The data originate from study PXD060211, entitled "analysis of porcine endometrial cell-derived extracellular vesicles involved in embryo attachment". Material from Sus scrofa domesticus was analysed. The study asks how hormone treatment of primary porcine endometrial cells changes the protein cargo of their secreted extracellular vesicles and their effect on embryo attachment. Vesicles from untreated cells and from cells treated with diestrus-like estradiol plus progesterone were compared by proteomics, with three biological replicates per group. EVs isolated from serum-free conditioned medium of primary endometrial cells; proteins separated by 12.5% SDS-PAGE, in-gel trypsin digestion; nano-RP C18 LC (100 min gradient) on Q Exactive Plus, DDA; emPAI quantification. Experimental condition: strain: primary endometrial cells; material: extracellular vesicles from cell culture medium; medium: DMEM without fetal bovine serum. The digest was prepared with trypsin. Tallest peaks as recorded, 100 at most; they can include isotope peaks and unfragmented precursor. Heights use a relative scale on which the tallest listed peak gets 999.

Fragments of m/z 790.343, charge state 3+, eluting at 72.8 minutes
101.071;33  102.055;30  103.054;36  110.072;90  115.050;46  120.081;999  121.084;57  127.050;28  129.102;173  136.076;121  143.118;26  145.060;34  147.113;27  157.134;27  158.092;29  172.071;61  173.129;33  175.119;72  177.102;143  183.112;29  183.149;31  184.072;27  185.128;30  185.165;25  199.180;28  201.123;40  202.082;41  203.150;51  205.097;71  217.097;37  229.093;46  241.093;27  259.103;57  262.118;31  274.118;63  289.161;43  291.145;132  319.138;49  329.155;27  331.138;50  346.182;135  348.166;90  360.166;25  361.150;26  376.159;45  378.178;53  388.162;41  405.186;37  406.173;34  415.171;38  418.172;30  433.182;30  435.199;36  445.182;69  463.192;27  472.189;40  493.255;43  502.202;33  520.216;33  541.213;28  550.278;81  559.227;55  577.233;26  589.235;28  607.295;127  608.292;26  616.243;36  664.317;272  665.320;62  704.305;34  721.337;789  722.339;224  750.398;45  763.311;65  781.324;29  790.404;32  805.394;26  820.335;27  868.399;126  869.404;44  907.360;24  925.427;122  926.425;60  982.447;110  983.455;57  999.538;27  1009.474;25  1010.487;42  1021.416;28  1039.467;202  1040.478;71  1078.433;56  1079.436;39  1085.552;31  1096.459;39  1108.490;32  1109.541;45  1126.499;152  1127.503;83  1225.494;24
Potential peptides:
* GSGFGGGSGFGGGSGFGGGGFGGGGFGGGR (prob. 0.98)
Modifications: none
Formula: C102H137N33O34
Calculated mass: 2368.0006 Da
Bond coverage: 17 of 29
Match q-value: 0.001
Protein's organism: Sus scrofa
Ions assigned: {"115.050": "GG internal", "120.081": "Imm-F", "121.084": "Imm-F M+1", "127.050": "b2-H2O", "145.060": "b2", "158.092": "y1-NH3", "172.071": "GGG internal", "175.119": "y1", "177.102": "GF-CO internal", "184.072": "b3-H2O", "202.082": "b3", "205.097": "GF internal", "229.093": "GGGG internal", "259.103": "GGGS internal", "262.118": "GFG internal", "289.161": "y3", "319.138": "GFGG internal", "329.155": "y4-NH3", "331.138": "b4-H2O", "346.182": "y4", "378.178": "a5", "388.162": "b5-H2O", "406.173": "b5", "435.199": "a6", "445.182": "b6-H2O", "463.192": "b6", "493.255": "y5", "502.202": "b7-H2O", "520.216": "b7", "550.278": "y6", "589.235": "b8-H2O", "607.295": "y7", "664.317": "y8", "665.320": "y8 M+1", "704.305": "y9-NH3", "721.337": "y9", "722.339": "y9 M+1", "868.399": "y10", "869.404": "y10 M+1", "907.360": "b12-H2O", "925.427": "y11", "926.425": "y11 M+1", "982.447": "y12", "983.455": "y12 M+1", "1039.467": "y13", "1040.478": "y13 M+1"}